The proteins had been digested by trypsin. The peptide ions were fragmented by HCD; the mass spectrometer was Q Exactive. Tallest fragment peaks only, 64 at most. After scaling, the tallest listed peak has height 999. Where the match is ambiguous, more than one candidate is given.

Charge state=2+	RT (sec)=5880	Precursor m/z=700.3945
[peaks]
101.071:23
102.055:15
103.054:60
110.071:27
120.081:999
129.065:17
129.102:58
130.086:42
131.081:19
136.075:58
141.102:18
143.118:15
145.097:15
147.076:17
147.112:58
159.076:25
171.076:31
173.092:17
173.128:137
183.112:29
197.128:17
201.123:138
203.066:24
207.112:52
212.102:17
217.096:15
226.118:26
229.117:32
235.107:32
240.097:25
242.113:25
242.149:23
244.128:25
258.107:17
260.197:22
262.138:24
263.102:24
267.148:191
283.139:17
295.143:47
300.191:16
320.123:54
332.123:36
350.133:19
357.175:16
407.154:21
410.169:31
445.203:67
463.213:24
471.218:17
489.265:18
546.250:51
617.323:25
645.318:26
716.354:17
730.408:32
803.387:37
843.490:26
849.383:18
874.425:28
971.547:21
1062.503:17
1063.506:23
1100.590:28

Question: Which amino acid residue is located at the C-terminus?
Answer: It is lysine (K).

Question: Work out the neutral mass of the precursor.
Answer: Taking the proton mass 1.00728 off the m/z and then multiplying by 2 gives 1398.774 Da.

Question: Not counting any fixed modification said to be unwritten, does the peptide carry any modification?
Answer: No modifications to list.

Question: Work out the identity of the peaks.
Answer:
101.071 Q immonium
102.055 E immonium
129.102 y1-H2O
130.086 y1-NH3
147.112 y1
173.128 a2
183.112 b2-H2O
201.123 b2
260.197 y2
300.191 b3
489.265 y4
617.323 y5
730.408 y6
843.490 y7
971.547 y8
1100.590 y9

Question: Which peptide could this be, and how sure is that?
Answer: SLVEQLIQNDLK [very high]

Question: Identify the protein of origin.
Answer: Bm8388 (Bm8388, A0A0H5S0N3), residues 371 to 382.